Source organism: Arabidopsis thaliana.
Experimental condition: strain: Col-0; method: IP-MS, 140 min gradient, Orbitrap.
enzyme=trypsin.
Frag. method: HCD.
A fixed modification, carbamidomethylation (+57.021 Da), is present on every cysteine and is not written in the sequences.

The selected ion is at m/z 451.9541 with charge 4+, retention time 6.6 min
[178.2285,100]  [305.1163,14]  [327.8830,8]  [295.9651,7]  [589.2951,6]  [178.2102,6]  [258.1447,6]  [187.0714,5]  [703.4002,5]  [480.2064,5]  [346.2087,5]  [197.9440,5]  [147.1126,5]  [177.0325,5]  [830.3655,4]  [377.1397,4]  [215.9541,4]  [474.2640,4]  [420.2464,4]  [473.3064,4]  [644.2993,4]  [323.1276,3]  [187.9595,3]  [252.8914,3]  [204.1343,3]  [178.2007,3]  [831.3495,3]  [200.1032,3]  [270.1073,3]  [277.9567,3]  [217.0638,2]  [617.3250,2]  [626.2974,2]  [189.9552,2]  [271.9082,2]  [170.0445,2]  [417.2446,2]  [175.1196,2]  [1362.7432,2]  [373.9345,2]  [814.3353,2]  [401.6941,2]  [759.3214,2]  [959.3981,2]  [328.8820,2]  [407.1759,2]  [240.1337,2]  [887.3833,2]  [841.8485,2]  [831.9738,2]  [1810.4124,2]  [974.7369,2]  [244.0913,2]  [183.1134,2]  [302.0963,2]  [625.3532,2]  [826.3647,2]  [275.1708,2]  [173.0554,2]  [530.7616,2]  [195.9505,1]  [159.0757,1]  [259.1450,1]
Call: KRDEDGEEAGEDGAAQK
Est. probability: 99%
Also possible: none
Modifications: none
Intensity explained: 15%
Backbone bonds with an ion: 9 of 16
Neutral mass: 1803.787 Da
Residues the ladder does not order: K1-D5, G6-E7, A9-E11
Peak assignments: 147.11 y1, 258.14 y2-NH3, 275.17 y2, 346.21 y3, 407.18 b7-NH3^2, 417.24 y4, 474.26 y5, 480.21 b8^2, 589.30 y6, 644.30 b5, 830.37 b7, 959.40 b8